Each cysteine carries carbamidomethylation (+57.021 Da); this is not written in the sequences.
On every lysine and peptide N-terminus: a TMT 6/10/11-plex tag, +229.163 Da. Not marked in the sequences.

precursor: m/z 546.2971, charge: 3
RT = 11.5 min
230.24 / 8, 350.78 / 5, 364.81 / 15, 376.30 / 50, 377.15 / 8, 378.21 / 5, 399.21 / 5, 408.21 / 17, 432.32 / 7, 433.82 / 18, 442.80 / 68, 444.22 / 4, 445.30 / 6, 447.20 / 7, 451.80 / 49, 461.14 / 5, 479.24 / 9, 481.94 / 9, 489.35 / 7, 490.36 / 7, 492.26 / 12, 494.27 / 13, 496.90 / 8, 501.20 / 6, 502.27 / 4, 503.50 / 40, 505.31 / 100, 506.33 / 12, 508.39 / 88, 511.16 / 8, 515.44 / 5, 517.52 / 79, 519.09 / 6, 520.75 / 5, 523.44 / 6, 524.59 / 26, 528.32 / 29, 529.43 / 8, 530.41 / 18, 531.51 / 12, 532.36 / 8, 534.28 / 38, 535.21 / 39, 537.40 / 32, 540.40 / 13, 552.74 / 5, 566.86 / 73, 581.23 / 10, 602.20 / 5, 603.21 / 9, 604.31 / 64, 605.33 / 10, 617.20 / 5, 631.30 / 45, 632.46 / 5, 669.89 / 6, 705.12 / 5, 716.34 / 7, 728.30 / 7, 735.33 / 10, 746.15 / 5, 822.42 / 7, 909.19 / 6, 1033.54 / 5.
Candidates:
#1 DHVFSSMVEK - high
Chemical formula: C67[13C]8H119N15[15N]2O21S
Precursor mass error: -0.1 ppm
Bond coverage: 7 of 9
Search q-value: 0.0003
Protein: Activating signal cointegrator 1 complex subunit 3 (Ascc3, E9PZJ8)
Location: 2008-2017
Observed mass: 1635.869 Da
Order not fixed by the main ion series: D1-V3
Interpreted peaks:
y2 505.31
b7-H2O++ 508.39
b7++ 517.52
b8++ 566.86
b6-H2O++ 442.80
y3 604.31
y1 376.30
b6++ 451.80
b9++ 631.30
b5++ 408.21
b4++ 364.81
precursor-H2O+++ 540.40
y2 isotope 506.33
y4 735.33
b3 581.23
y3 isotope 605.33
y1 isotope 377.15
y5 822.42
b4 728.30
b7 1033.54

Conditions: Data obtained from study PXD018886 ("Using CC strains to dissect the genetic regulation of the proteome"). The sample originates from Mus musculus. Sample conditions: material: liver; strain: Collaborative Cross inbred strains (mixed); mixed: 10 Collaborative Cross mice of both sexes plus pooled reference channel. The proteins had been digested by trypsin. Fragmentation was carried out by CID, with Orbitrap Fusion Lumos as the instrument. Fragments were measured at unit resolution, so match them within 0.5 m/z.